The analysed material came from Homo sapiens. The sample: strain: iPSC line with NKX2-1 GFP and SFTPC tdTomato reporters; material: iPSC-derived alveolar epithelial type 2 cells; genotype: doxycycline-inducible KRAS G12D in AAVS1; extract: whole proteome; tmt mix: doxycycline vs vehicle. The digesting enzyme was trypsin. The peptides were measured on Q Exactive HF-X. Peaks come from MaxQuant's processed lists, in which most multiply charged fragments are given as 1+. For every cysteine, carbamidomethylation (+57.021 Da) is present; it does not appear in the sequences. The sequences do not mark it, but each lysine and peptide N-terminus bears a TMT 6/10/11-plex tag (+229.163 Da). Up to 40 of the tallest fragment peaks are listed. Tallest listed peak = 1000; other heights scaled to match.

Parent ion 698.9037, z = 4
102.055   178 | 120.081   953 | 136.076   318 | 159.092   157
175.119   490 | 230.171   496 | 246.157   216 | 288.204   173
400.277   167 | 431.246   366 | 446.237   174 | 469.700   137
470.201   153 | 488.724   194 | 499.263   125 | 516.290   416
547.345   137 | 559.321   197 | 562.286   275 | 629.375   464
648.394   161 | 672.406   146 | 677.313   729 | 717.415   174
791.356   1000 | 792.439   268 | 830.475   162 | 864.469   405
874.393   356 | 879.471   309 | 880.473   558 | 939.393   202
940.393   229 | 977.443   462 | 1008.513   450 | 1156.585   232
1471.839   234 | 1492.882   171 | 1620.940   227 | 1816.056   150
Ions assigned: y1 +R = 175.119 | y2 +A = 246.157 | y4 +AE = 446.237 | y5 +L = 559.321 | y6 +L = 672.406 | y8 +SA = 830.475 | y15 = 1816.056 | b2 +GI = 400.277 | b3 +F = 547.345 | b4 +T = 648.394 | b6 +SE = 864.469 | b10 = 1492.882 | b11 +Q = 1620.940 | b5-H2O = 717.415 | imm. E = 102.055 | imm. F = 120.081 | tag ion = 230.171
Rank 1: GIFTSEIGTKQITQSALLAEAR
ID confidence: 0.99
Also possible: -
PTMs: only the fixed ones
Calculated monoisotopic mass: 2791.5849 Da
Backbone bonds with an ion: 13 of 21
Measured neutral mass: 2791.586 Da
Stretches of unproven order: G1-I2, S5-E6, G8-K10, I12-Q14, S15-A16, A19-E20